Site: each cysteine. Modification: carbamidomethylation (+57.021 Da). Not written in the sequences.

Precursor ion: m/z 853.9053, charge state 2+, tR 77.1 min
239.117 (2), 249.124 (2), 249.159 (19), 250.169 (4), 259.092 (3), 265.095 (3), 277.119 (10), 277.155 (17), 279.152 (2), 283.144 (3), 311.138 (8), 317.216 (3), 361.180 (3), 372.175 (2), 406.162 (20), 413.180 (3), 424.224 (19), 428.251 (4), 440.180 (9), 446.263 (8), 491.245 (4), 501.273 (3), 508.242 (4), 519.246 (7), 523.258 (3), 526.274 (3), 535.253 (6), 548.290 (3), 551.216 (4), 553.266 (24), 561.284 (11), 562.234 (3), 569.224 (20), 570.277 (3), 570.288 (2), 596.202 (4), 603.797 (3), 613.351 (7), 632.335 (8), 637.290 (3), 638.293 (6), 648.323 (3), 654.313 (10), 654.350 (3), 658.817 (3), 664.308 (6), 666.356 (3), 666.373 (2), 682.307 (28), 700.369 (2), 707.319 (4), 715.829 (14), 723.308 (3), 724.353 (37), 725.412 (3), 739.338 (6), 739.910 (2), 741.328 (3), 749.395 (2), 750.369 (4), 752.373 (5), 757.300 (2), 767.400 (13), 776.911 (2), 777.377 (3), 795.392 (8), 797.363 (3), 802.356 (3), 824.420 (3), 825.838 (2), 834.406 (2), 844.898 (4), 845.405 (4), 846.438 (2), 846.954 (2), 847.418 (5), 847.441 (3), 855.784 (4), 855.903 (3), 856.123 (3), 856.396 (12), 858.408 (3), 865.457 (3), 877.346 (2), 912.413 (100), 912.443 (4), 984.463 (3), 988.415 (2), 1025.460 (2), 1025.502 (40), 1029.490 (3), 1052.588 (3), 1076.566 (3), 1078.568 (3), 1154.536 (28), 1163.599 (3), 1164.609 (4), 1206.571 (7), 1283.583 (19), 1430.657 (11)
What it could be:
1. LYFEELGMYDEGIK | 0.99
PTMs: none
Elemental formula: C79H115N15O25S
Matched intensity: 71%
Cleavages seen: 10 of 13
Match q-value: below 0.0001
Peak labels: y3 +GIK (317.22), y4 +E (446.26), y5 +D (561.28), y6 +Y (724.35), y8 +GM (912.41), y9 +L (1025.50), y10 +E (1154.54), y11 +E (1283.58), y12 +F (1430.66), y12^2 (715.83), y13^2 +Y (797.36), b2 +LY (277.16), b3 +F (424.22), b4 +E (553.27), b5 +E (682.31), b6 +L (795.39), y4-H2O (428.25), y6-NH3 (707.32), b4-H2O (535.25), b5-H2O (664.31), b6-H2O (777.38), b7-H2O (834.41), a2 (249.16), a5 (654.31), a6 (767.40), p-H2O^2 (844.90), internal FE-CO (249.12), internal EE (259.09), internal FE (277.12), internal YF-CO (283.14), internal YF (311.14), internal EEL (372.18), internal FEE (406.16), internal YFE (440.18), internal FEEL (519.25), internal YFEE (569.22), p-H2O^2 M+1 (845.41)

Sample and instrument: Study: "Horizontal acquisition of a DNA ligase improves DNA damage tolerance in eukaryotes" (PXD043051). Source species: Adineta vaga. Sample conditions: material: whole animal soluble protein extract. Digest: trypsin. Instrument = timsTOF Pro.